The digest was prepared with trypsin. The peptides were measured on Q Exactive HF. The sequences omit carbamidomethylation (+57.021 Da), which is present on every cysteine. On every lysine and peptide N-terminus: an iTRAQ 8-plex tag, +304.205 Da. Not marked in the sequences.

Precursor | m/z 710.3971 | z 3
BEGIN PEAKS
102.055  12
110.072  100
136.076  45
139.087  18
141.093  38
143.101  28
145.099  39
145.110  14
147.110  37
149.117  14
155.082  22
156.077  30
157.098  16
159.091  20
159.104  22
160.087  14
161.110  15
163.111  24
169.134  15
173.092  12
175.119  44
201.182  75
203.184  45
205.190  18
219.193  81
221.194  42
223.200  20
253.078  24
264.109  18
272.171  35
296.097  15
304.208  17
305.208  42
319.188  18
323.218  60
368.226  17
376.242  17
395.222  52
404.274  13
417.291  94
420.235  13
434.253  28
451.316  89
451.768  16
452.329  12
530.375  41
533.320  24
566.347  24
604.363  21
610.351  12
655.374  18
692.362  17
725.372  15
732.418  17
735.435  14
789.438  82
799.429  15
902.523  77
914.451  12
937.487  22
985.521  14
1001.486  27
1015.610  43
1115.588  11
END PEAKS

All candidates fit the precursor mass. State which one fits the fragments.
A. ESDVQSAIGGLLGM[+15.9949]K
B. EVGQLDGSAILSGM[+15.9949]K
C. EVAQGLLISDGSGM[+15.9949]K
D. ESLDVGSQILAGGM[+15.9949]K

C
Matching the b and y ions to the spectrum gives 3 for A, 4 for B, 12 for C and 3 for D.

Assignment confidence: near certain
Annotation:
* 102.055 = imm(E)
* 434.253 = b1
* 451.316 = y1
* 533.320 = b2
* 604.363 = b3
* 655.374 = y3
* 725.372 = y4-NH3
* 732.418 = b4
* 789.438 = b5
* 799.429 = y5
* 902.523 = b6
* 914.451 = y6
* 937.487 = y7-CH4SO
* 1001.486 = y7
* 1015.610 = b7